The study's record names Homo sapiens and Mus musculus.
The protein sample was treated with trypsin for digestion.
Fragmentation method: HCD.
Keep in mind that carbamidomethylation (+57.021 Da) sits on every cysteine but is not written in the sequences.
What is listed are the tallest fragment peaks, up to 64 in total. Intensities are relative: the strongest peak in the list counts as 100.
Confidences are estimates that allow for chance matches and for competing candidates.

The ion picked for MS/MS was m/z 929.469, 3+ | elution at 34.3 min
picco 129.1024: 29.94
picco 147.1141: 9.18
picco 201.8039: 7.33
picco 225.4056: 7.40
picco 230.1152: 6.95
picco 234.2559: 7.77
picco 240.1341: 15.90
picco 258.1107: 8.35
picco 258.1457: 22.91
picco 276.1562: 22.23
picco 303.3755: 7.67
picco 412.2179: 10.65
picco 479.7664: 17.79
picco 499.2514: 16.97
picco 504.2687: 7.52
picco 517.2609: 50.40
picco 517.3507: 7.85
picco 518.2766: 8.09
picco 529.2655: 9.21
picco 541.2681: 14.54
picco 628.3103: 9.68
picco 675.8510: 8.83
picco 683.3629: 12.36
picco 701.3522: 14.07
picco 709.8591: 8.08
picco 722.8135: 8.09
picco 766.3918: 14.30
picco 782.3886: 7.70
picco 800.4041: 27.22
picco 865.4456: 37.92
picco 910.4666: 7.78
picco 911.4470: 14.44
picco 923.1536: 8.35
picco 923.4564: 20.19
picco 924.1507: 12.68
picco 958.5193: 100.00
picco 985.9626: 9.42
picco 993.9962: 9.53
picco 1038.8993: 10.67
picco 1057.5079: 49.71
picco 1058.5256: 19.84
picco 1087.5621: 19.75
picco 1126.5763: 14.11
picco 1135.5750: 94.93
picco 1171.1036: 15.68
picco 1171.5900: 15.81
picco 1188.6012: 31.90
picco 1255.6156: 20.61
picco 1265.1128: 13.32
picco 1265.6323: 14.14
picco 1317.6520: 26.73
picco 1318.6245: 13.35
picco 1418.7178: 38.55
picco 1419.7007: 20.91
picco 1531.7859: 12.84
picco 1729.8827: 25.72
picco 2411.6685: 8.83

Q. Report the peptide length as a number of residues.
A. Residue count: 25.

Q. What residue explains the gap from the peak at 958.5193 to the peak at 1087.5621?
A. The residue matching the gap of 129.0428 is glutamate (E), residue mass 129.0426.

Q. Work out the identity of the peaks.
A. 147.1141 is y1, 276.1562 is y2, 504.2687 is y4, 958.5193 is y8, 479.7664 is y8^2, 1087.5621 is y9, 1188.6012 is y10, 1317.6520 is y11, 1418.7178 is y12, 709.8591 is y12^2, 1531.7859 is y13, 766.3918 is y13^2, 1729.8827 is y15, 865.4456 is y15^2, 993.9962 is y17^2, 1135.5750 is y20^2, 1171.1036 is y21^2, 1265.1128 is y23^2, 258.1457 is b2, 517.2609 is b5, 701.3522 is b7, 800.4041 is b8, 1057.5079 is b10, 529.2655 is b10^2, 1255.6156 is b12, 628.3103 is b12^2, 129.1024 is y1-H2O, 1171.5900 is y10-NH3, 1126.5763 is y20-H2O^2, 240.1341 is b2-H2O, 499.2514 is b5-H2O, 910.4666 is b9-H2O, 911.4470 is b9-NH3, 675.8510 is b13-H2O^2, 923.4564 is p-H2O^3, 230.1152 is internal-QT, 258.1107 is internal-QE, 412.2179 is internal-PSVQ

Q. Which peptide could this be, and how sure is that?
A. KETSAPSVQEPTLTETEPQTKLDEK (99%)

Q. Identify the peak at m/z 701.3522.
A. The signal at m/z 701.3522 corresponds to b7, namely the first 7 residues (KETSAPS), charge 1+.